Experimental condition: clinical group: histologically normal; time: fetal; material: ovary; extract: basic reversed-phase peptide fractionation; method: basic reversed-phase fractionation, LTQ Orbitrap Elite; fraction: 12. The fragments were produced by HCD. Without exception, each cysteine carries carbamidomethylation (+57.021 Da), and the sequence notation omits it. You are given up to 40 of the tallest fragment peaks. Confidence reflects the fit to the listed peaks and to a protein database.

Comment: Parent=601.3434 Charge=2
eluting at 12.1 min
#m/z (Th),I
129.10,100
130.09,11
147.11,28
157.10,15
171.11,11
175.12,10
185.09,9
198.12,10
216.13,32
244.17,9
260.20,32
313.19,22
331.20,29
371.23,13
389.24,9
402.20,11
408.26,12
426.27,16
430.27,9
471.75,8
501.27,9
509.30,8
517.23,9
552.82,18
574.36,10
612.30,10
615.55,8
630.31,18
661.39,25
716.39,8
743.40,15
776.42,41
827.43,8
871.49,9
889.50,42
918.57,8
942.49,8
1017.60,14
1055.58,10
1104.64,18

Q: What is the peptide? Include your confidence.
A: PSKLDSGKELK [0.99]

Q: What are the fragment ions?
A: {"y1": 147.11, "y2": 260.20, "y3": 389.24, "y5": 574.36, "y6": 661.39, "y6 2+": 331.20, "y7": 776.42, "y8": 889.50, "y9": 1017.60, "y9 2+": 509.30, "y10": 1104.64, "y10 2+": 552.82, "b2": 185.09, "b3": 313.19, "b4": 426.27, "b9": 942.49, "b9 2+": 471.75, "b10": 1055.58, "y1-H2O": 129.10, "y1-NH3": 130.09, "y3-H2O": 371.23, "y8-H2O": 871.49, "b4-H2O": 408.26, "a2": 157.10, "int. SK-H2O": 198.12, "int. SK": 216.13, "int. SGKE": 402.20}

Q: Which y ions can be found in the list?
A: y1, y2, y3, y5, y6, y7, y8, y9 and y10.